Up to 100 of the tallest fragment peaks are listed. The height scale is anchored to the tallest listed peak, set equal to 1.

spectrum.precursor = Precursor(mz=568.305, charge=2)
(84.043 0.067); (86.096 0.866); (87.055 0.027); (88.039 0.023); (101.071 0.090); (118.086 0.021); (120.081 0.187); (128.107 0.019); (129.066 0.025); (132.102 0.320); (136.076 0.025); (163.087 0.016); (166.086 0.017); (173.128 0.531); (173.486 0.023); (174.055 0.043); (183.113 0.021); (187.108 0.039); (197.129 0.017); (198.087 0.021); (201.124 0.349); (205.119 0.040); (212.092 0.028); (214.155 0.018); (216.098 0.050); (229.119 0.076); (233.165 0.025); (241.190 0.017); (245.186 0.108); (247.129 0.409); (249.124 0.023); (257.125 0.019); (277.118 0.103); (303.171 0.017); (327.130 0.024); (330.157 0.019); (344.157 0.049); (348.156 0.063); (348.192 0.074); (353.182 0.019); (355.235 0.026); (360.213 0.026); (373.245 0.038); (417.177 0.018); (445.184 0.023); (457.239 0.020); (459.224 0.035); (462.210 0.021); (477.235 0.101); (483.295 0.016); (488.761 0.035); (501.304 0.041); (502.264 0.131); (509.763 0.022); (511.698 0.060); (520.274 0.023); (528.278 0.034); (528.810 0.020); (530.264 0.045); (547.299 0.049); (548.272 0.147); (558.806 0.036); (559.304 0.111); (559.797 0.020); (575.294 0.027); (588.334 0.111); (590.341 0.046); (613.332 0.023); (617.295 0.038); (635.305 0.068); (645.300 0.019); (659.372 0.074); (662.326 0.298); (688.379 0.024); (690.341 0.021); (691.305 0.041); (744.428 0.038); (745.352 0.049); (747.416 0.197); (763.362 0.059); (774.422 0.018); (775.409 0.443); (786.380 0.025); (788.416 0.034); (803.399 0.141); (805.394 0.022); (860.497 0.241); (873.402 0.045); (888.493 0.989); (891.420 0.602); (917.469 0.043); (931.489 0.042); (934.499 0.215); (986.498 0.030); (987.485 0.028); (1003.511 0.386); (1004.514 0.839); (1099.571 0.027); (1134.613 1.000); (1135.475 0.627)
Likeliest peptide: SLFEASQQLL
Conf.: 0.99
Elemental formula: C51H82N12O17 | Explained intensity: 45% | From protein: Structural maintenance of chromosomes flexible hinge domain-containing protein 1 (SMCHD1, A6NHR9) | Residues: 1642-1651 | Neutral mass: 1134.595 Da | Order taken from the database: S1-L2
Ions assigned:
  86.096 immonium L/I
  1004.514 b9
  891.420 b8
  173.128 a2
  201.124 b2
  132.102 y1
  120.081 immonium F
  548.272 b5
  588.334 y5
  245.186 y2
  277.118 FE internal
  477.235 b4
  101.071 immonium Q
  348.192 b3
  659.372 y6
  635.305 b6
  84.043 immonium E-H2O
  348.156 FEA internal
  763.362 b7
  216.098 SQ internal
  344.157 SQQ internal
  745.352 b7-H2O
  530.264 b5-H2O
  917.469 y8-H2O
  501.304 y4
  617.295 b6-H2O
  373.245 y3
  459.224 b4-H2O
  788.416 y7
  986.498 b9-H2O
  987.485 b9-NH3
  355.235 y3-H2O
  249.124 FE-CO internal
  520.274 a5
  183.113 b2-H2O
  198.087 SQ-H2O internal
  457.239 SQQL internal
  257.125 QQ internal
  483.295 y4-H2O

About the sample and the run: The sample derives from Homo sapiens. The peptides went into the measurement without being digested by a protease. The instrument was Orbitrap Fusion.